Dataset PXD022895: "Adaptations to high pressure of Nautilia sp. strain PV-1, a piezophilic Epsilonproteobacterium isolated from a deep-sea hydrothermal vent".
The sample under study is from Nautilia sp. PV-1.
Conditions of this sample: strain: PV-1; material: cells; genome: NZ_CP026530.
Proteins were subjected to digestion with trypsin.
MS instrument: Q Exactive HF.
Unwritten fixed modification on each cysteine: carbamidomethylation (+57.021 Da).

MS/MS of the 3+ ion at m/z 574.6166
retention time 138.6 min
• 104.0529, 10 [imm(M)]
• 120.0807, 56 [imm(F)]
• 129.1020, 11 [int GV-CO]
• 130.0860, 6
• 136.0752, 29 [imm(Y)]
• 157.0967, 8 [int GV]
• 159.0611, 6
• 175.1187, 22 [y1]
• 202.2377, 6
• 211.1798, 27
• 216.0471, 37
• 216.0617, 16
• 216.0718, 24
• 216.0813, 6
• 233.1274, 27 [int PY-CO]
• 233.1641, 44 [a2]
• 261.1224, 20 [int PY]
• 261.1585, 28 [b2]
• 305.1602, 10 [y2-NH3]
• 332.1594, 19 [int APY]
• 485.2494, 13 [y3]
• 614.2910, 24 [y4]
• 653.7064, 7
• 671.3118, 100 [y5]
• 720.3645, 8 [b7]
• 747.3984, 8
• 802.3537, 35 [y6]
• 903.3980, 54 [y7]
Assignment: FLAPYAGVTMGEYFR
ID confidence: firm
PTMs: none; Molecular formula: C82H116N18O21S; Mass error: -0.2 ppm; Explained intensity: 79%; Cleavages seen: 8 of 14; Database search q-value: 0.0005; Source protein: ATP synthase subunit alpha (atpA, B9L7Y5); Precursor neutral mass: 1720.828 Da; Residues whose order the peaks leave open: F1-L2, A3-G7, Y13-F14